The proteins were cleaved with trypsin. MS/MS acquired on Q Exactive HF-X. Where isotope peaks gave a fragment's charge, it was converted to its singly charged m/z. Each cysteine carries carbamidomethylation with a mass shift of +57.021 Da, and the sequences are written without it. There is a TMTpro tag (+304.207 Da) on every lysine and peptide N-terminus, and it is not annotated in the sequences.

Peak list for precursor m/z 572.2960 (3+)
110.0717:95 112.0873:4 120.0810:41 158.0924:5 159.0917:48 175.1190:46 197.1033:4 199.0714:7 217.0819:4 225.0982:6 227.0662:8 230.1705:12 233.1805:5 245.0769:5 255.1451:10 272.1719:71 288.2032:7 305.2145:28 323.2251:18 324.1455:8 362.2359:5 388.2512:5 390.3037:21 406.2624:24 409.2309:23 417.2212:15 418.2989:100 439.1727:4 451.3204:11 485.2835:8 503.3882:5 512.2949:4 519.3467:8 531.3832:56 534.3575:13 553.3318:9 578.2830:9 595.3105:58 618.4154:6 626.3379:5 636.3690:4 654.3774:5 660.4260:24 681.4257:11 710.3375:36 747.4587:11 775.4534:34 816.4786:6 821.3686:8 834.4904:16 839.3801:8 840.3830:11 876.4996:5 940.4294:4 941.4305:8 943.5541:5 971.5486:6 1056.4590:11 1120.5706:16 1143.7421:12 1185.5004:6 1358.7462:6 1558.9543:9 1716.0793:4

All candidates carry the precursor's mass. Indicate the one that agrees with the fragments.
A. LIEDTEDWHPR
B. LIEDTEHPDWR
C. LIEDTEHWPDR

Answer: A
The b and y ion matches total 13 for A, 9 for B and 9 for C.

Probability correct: 99%
Annotation:
175.1190,y1
272.1719,y2
409.2309,y3
595.3105,y4
710.3375,y5
839.3801,y6
940.4294,y7
418.2989,b1
531.3832,b2
660.4260,b3
775.4534,b4
876.4996,b5
1120.5706,b7
158.0924,y1-NH3
255.1451,y2-NH3
578.2830,y4-NH3
821.3686,y6-H2O
390.3037,a1
503.3882,a2
747.4587,a4
199.0714,int(DT-H2O)
217.0819,int(DT)
227.0662,int(ED-H2O)
245.0769,int(ED)
324.1455,int(WH)
439.1727,int(DWH)
110.0717,imm H
112.0873,imm R-NH3
159.0917,imm W
305.2145,cleaved tag